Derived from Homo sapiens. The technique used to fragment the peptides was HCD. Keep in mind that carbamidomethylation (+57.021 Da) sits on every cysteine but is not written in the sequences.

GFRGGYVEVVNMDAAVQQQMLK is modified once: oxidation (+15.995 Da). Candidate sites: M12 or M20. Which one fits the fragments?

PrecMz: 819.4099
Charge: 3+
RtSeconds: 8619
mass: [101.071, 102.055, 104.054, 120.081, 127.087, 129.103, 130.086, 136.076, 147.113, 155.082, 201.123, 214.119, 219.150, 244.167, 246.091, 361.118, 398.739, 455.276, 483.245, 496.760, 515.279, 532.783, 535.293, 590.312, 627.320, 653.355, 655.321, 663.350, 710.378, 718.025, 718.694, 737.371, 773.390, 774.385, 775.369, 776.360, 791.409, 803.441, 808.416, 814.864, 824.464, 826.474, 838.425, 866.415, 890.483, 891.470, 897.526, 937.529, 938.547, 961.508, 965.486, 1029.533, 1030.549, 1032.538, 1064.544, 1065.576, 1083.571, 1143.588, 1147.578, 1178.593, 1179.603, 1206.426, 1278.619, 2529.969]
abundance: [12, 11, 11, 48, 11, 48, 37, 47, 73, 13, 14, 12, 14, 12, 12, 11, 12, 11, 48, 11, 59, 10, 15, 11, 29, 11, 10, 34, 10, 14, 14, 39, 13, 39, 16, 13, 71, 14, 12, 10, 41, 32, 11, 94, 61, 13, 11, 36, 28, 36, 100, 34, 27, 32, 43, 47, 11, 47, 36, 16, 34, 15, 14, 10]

The position is M20, as in GFRGGYVEVVNMDAAVQQQM[Oxidation]LK. With the modification on M20 there is a fit to y6 at 791.409, y7 at 890.483 and y8 at 961.508; with it on M12 there is not.

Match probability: 99%
Interpreted peaks: 965.486 is b9, 866.415 is b8, 147.113 is y1, 791.409 is y6, 890.483 is y7, 483.245 is b9++, 120.081 is imm. F, 129.103 is y1-H2O, 136.076 is imm. Y, 1064.544 is b10, 737.371 is b7, 774.385 is y6-NH3, 130.086 is y1-NH3, 961.508 is y8, 1147.578 is y10, 663.350 is y5, 1032.538 is y9, 826.474 is y7-CH4SO, 1178.593 is b11, 535.293 is y4, 1278.619 is y11, 101.071 is imm. Q, 214.119 is VN internal, 246.091 is NM internal, 102.055 is imm. E, 1083.571 is y10-CH4SO, 361.118 is NMD internal, 104.054 is imm. M, 838.425 is a8, 655.321 is b12++, 532.783 is b10++